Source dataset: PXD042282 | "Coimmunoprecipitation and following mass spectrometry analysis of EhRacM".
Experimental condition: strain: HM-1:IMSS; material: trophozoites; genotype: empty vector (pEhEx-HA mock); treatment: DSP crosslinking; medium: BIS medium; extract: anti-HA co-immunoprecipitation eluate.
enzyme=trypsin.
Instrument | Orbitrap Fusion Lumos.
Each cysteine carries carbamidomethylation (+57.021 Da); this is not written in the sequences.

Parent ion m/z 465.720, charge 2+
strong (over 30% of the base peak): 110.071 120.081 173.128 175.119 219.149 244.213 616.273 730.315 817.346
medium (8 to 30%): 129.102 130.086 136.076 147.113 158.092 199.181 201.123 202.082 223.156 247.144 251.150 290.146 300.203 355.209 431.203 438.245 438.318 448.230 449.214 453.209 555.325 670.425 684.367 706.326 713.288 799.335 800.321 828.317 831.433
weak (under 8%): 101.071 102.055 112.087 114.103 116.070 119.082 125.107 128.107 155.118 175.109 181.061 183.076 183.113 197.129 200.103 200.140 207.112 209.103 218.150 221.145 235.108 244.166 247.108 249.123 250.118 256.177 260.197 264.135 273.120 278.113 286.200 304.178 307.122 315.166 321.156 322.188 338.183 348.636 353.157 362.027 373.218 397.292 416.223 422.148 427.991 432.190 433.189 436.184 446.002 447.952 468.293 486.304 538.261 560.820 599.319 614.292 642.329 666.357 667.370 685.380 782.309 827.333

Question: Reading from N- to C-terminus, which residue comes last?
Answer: Arginine (R).

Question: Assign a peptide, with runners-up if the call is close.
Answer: LSNYYDR - 99%

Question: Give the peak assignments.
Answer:
* 817.35 = y6
* 175.12 = y1
* 730.32 = y5
* 173.13 = a2
* 616.27 = y4
* 136.08 = imm(Y)
* 453.21 = y3
* 201.12 = b2
* 800.32 = y6-17
* 713.29 = y5-17
* 158.09 = y1-17
* 290.15 = y2
* 799.34 = y6-18
* 436.18 = y3-17
* 273.12 = y2-17
* 112.09 = imm(R-17)
* 315.17 = b3
* 183.11 = b2-18
Probably mixed in: VFESLHAK, 2+, precursor 465.76. Ions: y1 147.11, y2 218.15, b2 247.14, y3 355.21, y4 468.29, y5 555.33, y6 684.37, y7 831.43